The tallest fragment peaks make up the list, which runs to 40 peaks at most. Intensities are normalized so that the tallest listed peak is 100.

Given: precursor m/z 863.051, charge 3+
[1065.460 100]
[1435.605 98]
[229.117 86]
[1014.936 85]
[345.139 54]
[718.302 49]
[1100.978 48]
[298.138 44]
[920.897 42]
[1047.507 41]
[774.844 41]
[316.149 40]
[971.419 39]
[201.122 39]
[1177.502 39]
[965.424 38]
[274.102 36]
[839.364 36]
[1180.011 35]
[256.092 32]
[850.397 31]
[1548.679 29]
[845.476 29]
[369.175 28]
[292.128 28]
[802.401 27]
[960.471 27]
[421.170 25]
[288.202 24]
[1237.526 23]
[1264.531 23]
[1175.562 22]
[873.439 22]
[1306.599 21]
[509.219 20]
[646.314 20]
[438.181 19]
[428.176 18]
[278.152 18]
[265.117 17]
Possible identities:
- IDSAATSTYEIGNSPDDRGQAC(cam)MK (confidence 99%)
Mods: carbamidomethylation on C22
Calculated monoisotopic mass: 2586.1326 Da
Protein match: Low molecular weight phosphotyrosine protein phosphatase (ACP1, A0A671XJT3)
Protein's organism: Sparus aurata
Precursor neutral mass: 2586.131 Da
Annotation: a2+ (201.122) | b2+ (229.117) | int(DSA-H2O) (256.092) | int(TY) (265.117) | int(DSA) (274.102) | y2+ (278.152) | b3-H2O+ (298.138) | b3+ (316.149) | int(DSAA) (345.139) | b4-H2O+ (369.175) | y3+ (438.181) | y4+ (509.219) | y13++ (718.302) | y14++ (774.844) | y15++ (839.364) | y7+ (850.397) | y16++ (920.897) | y8+ (965.424) | y17++ (971.419) | y18++ (1014.936) | y19++ (1065.460) | y20++ (1100.978) | y10+ (1177.502) | y22++ (1180.011) | y23++ (1237.526) | y11+ (1264.531) | y13+ (1435.605) | y14+ (1548.679)
Likely co-fragmented peptide: YQEMQSSAGVAGDDLR, 2+, precursor 863.89. Ions: y2+ (288.202) | b2+ (292.128) | b3+ (421.170) | y6+ (646.314) | y8+ (802.401) | y9+ (873.439) | y10+ (960.471) | y11+ (1047.507) | y12+ (1175.562) | y13+ (1306.599)

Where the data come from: The sample is from Sparus aurata. Cleavage enzyme: trypsin. Instrument for these spectra: Q Exactive.